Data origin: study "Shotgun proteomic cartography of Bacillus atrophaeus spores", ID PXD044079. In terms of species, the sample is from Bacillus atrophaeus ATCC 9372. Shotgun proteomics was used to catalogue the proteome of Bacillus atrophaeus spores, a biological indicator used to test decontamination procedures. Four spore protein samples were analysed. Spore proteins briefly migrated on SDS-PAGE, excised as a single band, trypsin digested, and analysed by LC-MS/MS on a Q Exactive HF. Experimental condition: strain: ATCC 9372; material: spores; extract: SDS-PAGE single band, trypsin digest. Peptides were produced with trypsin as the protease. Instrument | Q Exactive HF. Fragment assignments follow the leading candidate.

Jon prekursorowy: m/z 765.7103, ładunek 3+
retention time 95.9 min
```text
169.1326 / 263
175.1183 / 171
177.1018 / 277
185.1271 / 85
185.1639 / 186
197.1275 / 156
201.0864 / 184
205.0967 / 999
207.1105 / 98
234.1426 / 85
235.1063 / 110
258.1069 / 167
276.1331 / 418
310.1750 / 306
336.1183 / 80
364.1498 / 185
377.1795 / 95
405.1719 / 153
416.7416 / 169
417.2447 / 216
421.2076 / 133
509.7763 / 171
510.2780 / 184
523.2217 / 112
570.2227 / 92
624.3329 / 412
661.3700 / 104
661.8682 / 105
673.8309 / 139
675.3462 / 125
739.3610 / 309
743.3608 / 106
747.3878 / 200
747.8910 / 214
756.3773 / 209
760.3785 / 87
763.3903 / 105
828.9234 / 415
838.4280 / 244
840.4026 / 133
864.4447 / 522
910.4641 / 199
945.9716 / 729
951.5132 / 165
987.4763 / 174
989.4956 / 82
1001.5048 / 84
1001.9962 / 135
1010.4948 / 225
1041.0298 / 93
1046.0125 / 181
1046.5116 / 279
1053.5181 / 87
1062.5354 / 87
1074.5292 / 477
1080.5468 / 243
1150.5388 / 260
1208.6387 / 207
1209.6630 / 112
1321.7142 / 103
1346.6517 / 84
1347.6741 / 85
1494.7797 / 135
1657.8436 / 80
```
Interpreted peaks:
310.1750,y(2)
624.3329,y(5)
739.3610,y(6)
838.4280,y(7)
951.5132,y(8)
1080.5468,y(9)
1208.6387,y(10)
1321.7142,y(11)
661.3700,y(11)++
747.3878,y(13)++
828.9234,y(14)++
864.4447,y(15)++
945.9716,y(16)++
1010.4948,y(17)++
1046.0125,y(18)++
1074.5292,y(19)++
205.0967,b(2)
276.1331,b(3)
405.1719,b(4)
421.2076,y(3)-H2O
1062.5354,y(9)-H2O
1001.5048,y(17)-H2O++
1001.9962,y(17)-NH3++
177.1018,a(2)
377.1795,a(4)
201.0864,int AE
207.1105,int YA-CO
235.1063,int YA
258.1069,int GAE
336.1183,int YGD
364.1498,int AEY
661.8682,y(11)++ isotope
747.8910,y(13)++ isotope
1046.5116,y(18)++ isotope
Candidate: FGAEYAYGDIKEIVDGKEYK
Confidence: 99%
Lower-ranked matches: n/a
Chemical formula: C106H155N23O34
Precursor error: -0.7 ppm
Intensity explained: 67%
Backbone bonds with an ion: 15 of 19
Precursor neutral mass: 2294.109 Da
Order not fixed by the main ion series: G8-D9, G16-E18, Y19-K20